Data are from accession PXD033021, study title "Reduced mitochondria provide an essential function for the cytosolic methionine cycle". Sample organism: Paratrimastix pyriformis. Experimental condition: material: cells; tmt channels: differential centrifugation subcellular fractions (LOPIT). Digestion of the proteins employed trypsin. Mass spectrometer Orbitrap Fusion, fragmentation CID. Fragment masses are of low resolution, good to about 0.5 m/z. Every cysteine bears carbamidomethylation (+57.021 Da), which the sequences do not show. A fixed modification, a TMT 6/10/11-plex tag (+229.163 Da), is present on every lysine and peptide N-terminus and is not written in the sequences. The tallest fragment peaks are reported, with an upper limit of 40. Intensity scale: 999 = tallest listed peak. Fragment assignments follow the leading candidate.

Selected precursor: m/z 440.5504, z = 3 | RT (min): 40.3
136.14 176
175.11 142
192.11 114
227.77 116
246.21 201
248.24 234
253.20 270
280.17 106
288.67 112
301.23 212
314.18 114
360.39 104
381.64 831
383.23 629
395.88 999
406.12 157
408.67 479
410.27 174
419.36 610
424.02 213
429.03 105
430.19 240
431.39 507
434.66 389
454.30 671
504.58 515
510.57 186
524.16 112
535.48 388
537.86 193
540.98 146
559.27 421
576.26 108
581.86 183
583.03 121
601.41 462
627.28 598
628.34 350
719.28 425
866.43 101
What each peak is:
175.11,y1
246.21,y2
383.23,y3
192.11,y3 2+
454.30,y4
227.77,y4 2+
601.41,y5
381.64,y6 2+
510.57,y8 2+
430.19,b2
559.27,b3
280.17,b3 2+
719.28,b4
360.39,b4 2+
866.43,b5
537.86,b7 2+
301.23,b1 or y5 2+
434.66,precursor-H2O 3+
Putative peptide: AEECFAHAR (prob. 0.99)
Modifications: only the fixed ones
Elemental formula: C53[13C]4H87N16[15N]O17S
Precursor error: +0.2 ppm
Intensity explained: 45%
Protein match: Bardet-Biedl syndrome 4 protein (PAPYR_7796, A0ABQ8UJ84)
Protein positions: 143-151
Organism: Paratrimastix pyriformis
Precursor neutral mass: 1318.629 Da